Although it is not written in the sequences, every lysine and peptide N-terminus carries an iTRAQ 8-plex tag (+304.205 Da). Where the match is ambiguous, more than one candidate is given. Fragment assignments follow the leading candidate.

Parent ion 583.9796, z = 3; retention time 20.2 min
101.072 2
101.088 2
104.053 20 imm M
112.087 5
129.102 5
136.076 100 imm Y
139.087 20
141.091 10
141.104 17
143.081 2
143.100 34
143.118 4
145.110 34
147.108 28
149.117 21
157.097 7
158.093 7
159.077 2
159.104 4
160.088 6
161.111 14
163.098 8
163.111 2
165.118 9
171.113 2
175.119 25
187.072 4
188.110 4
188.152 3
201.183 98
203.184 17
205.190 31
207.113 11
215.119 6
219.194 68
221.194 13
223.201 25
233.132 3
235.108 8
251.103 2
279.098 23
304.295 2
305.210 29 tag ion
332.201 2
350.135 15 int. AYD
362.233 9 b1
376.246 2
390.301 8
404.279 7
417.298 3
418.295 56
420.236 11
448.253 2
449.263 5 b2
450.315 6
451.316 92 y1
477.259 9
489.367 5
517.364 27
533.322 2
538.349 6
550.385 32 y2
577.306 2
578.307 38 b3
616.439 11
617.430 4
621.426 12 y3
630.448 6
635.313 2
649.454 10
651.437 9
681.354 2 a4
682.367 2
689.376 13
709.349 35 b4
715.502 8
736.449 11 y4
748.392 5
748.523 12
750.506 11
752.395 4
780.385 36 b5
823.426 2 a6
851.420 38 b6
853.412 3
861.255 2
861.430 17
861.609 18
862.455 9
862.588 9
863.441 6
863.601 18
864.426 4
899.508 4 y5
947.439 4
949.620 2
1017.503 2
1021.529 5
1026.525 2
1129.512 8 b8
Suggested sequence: GSEMAAYDAVK
Estimated probability: 0.99
Elemental formula: C62[13C]14H124N18[15N]2O24S
Share of listed intensity explained: 34%
Bonds covered: 10 of 10
Precursor neutral mass: 1748.917 Da

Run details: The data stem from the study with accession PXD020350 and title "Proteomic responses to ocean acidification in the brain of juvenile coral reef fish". The biological material was derived from Acanthochromis polyacanthus. Sample conditions: material: whole brain; time: juvenile, 5 weeks old; extract: protein, tryptic peptides, SCX fractionated; mixed channels: control and elevated CO2 (short-term, long-term, inter-generational) for sensitive and tolerant parental phenotypes. Digest: trypsin. MS instrument: Q Exactive HF.